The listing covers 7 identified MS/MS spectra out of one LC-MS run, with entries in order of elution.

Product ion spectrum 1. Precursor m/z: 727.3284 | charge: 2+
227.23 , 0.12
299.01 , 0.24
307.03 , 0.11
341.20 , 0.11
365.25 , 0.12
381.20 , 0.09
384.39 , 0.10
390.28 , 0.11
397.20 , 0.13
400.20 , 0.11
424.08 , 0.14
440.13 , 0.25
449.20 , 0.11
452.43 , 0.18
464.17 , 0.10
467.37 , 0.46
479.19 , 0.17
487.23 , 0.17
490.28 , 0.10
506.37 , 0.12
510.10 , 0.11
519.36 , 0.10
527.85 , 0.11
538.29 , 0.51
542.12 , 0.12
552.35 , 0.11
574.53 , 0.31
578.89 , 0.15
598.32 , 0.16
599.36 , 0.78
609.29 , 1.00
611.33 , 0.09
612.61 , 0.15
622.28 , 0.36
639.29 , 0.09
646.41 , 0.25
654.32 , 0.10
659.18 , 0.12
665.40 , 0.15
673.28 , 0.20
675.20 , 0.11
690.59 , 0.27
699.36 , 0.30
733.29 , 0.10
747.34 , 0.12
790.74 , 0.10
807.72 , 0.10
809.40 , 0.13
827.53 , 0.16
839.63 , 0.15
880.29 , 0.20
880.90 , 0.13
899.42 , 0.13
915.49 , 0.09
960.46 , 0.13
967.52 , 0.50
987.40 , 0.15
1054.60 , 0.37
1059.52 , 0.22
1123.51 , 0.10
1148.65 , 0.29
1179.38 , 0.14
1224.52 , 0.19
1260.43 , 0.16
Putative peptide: AVDNSSTAVAAC(cam)C(cam)K
Estimated probability: 99%
Not ruled out: -
Mods: carbamidomethylation on C12 and carbamidomethylation on C13
Precursor mass error: +5.9 ppm
Order taken from the database: A1-N4, A8-V9, C13-K14
Peak annotations:
307.03,y2
390.28,y7 2+
400.20,b4
449.20,y3-H2O
467.37,y3
487.23,b5
527.85,y10 2+
538.29,y4
574.53,b6
609.29,y5
675.20,b7
827.53,b9-H2O
880.29,y8
899.42,b10-NH3
967.52,y9
987.40,b11
1054.60,y10

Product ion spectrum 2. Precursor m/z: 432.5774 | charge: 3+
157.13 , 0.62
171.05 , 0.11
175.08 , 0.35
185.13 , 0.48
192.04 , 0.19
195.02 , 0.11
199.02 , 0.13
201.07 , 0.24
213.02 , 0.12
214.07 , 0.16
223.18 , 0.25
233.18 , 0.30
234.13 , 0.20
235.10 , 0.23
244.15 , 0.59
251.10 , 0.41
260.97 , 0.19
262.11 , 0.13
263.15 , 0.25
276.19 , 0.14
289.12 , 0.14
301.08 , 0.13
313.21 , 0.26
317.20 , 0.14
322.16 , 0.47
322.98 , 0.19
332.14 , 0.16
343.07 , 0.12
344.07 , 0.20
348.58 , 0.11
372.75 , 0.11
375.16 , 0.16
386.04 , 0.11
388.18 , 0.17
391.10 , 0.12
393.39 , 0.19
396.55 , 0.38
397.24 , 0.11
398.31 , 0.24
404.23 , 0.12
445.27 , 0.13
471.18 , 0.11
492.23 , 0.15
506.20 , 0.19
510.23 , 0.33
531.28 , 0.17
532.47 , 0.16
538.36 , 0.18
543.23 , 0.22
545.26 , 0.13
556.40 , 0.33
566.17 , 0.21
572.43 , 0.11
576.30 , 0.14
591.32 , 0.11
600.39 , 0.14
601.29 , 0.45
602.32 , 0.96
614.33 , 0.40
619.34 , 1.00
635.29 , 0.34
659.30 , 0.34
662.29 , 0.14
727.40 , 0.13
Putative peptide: AIQSTVSVPHTR
Estimated probability: 99%
Not ruled out: -
Mods: none
Precursor mass error: +8.5 ppm
Order taken from the database: A1-I2, S4-T5, S7-V8, P9-H10
Peak annotations:
157.13,a2 or y1-H2O
175.08,y1
185.13,b2
233.18,y6 3+
276.19,y2
313.21,b3
348.58,y6 2+
398.31,y7 2+
492.23,y9 2+ or y4-H2O
510.23,y4
556.40,y10 2+
600.39,b6

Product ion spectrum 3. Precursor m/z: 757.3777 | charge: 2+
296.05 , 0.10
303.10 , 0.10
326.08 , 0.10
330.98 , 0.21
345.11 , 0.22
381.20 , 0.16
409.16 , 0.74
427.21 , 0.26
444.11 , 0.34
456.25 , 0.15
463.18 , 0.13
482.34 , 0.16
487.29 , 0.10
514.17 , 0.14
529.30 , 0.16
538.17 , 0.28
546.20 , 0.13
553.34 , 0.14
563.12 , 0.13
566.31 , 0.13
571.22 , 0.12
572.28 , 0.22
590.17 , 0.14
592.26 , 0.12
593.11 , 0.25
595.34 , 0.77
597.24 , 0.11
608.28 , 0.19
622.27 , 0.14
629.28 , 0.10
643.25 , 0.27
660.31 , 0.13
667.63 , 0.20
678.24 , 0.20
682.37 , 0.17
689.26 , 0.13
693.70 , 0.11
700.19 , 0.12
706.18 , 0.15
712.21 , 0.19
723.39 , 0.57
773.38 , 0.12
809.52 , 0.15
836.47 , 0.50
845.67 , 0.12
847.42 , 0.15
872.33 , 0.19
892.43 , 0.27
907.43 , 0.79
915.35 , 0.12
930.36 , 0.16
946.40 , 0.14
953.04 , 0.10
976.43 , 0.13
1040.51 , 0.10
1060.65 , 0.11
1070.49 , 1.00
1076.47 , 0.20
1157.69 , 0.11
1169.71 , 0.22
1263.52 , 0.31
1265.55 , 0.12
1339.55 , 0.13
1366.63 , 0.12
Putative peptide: TDQVYAIQGEPHR
Estimated probability: 99%
Not ruled out: -
Mods: none
Precursor mass error: +5.8 ppm
Order taken from the database: T1-Q3, P11-H12
Peak annotations:
345.11,b3
409.16,y3
427.21,b4-NH3
444.11,b4
538.17,y4
590.17,b5-NH3
595.34,y5
660.31,b6-H2O
678.24,b6
723.39,y6
773.38,b7-H2O
836.47,y7
907.43,y8
976.43,b9
1070.49,y9
1169.71,y10
1339.55,b12

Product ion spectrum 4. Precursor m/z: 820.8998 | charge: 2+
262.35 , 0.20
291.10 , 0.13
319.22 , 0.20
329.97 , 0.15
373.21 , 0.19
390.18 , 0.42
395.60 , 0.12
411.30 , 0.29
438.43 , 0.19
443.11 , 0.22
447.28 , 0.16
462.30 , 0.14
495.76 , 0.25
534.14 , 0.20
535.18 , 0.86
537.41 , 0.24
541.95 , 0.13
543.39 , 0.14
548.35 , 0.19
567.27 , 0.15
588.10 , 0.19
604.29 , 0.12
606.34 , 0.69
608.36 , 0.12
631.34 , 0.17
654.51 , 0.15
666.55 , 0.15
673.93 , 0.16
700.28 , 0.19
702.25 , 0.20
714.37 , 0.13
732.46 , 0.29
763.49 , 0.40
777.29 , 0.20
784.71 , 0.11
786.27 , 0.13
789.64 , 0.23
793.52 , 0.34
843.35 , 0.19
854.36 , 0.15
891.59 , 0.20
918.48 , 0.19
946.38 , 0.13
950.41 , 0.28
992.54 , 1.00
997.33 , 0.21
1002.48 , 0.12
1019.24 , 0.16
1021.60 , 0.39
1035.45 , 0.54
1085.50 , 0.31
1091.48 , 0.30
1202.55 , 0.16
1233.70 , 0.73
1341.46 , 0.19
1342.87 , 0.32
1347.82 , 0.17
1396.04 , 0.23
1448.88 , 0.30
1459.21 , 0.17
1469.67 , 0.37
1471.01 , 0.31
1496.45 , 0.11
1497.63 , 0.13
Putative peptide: AVEYSVGEEAATATSR
Estimated probability: 90%
Not ruled out: -
Mods: none
Precursor mass error: +9.8 ppm
Order taken from the database: A1-V2, Y4-S5, G7-A10, T12-T14, S15-R16
Peak annotations:
262.35,y2
535.18,y5
606.34,y6
631.34,b6-H2O
918.48,y9-NH3
946.38,b9-H2O
992.54,y10
1035.45,b10
1091.48,y11
1341.46,y13
1471.01,y14

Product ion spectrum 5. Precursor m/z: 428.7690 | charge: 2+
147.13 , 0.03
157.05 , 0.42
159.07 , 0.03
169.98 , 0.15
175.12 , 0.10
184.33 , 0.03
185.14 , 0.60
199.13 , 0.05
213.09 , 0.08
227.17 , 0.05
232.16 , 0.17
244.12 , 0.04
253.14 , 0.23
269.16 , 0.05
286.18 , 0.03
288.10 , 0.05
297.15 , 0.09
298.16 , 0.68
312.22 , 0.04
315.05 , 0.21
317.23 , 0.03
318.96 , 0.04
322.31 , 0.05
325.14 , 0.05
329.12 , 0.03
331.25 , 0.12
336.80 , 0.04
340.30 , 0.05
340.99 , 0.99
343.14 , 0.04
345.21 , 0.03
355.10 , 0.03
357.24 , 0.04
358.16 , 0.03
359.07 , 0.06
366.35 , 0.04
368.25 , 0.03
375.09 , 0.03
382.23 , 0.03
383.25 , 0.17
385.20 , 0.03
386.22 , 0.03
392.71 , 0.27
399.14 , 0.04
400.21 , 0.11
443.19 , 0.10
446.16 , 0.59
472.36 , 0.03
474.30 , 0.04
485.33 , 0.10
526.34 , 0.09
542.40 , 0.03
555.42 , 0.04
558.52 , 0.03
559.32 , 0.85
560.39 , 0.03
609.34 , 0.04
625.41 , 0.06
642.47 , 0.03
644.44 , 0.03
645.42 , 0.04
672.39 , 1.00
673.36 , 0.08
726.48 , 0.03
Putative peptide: ALLLDVGR
Estimated probability: 99%
Not ruled out: -
Mods: none
Precursor mass error: +6.6 ppm
Order taken from the database: A1-L2
Peak annotations:
157.05,a2 or y1-H2O
175.12,y1
185.14,b2
232.16,y2
298.16,b3
331.25,y3
446.16,y4
526.34,b5
559.32,y5
560.39,y5 isotope
625.41,b6
672.39,y6
673.36,y6 isotope

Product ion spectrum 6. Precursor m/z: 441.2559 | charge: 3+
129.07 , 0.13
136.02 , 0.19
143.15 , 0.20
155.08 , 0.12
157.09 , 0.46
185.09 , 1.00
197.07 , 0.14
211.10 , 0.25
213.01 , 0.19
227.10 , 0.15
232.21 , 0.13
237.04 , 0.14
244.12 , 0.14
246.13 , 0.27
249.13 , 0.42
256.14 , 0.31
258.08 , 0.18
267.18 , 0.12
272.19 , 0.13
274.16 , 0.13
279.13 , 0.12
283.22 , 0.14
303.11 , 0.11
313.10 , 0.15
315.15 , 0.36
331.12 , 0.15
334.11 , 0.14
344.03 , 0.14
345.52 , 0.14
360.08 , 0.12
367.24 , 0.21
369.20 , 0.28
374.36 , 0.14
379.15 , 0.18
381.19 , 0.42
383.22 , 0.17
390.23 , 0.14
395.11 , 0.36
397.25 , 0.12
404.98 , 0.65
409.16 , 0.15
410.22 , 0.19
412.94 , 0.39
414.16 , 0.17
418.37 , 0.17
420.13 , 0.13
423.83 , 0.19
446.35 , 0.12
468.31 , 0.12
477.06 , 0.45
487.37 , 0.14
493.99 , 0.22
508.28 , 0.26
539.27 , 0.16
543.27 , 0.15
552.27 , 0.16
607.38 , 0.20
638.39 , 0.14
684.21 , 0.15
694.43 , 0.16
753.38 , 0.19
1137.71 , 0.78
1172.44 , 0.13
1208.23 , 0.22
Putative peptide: LAALADEVHAIAK
Estimated probability: 95%
Not ruled out: -
Mods: none
Precursor mass error: +4.3 ppm
Order taken from the database: L1-A2, A5-E7, H9-A10, I11-K13
Peak annotations:
129.07,y1-H2O
157.09,a2
185.09,b2
256.14,b3
331.12,y3
369.20,b4
383.22,b8-H2O 2+
477.06,y9 2+
487.37,b10-H2O 2+
539.27,y5
638.39,y6
1137.71,y11

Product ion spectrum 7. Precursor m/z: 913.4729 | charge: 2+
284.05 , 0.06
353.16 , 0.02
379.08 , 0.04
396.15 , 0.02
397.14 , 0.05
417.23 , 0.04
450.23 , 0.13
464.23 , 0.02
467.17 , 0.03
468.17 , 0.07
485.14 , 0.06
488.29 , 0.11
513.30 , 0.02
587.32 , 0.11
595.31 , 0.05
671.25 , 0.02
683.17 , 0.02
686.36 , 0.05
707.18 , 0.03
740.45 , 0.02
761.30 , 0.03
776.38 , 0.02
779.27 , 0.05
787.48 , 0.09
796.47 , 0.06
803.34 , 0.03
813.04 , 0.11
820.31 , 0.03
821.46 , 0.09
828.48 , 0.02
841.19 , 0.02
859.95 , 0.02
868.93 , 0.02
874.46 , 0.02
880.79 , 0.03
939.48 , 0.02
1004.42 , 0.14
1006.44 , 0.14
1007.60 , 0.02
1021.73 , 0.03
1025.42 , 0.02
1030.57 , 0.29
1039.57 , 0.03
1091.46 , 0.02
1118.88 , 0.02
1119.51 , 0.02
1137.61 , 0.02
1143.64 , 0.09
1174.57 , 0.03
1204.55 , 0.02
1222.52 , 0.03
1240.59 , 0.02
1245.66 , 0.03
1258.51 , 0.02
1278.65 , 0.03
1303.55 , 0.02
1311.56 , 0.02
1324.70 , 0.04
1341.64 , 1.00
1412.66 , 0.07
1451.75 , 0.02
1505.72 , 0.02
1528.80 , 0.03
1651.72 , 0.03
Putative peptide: SNPDAPTLENTVVALER
Estimated probability: 99%
Not ruled out: -
Mods: none
Precursor mass error: +5.2 ppm
Order taken from the database: S1-N2, P3-D4, P6-T7, E9-N10, L15-E16
Peak annotations:
396.15,b4-H2O
397.14,b4-NH3
417.23,y3
467.17,b5-H2O
468.17,b5-NH3
485.14,b5
488.29,y4
587.32,y5
686.36,y6
779.27,b8-NH3
787.48,y7
796.47,b8
813.04,y15 2+
1030.57,y9
1039.57,b10
1143.64,y10
1222.52,b12-NH3
1324.70,y12-NH3
1341.64,y12
1412.66,y13
1505.72,b15-NH3
1651.72,b16

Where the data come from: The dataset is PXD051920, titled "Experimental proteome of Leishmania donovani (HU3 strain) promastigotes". The sample was obtained from Leishmania donovani. Recorded for this sample: strain: HU3; material: promastigote cells; time: mid-logarithmic growth phase; medium: RPMI with 10% fetal bovine serum and hemin. Protease for the digest: trypsin. Recorded on LTQ Orbitrap Velos. Expect fragment mass errors of up to 0.5 m/z.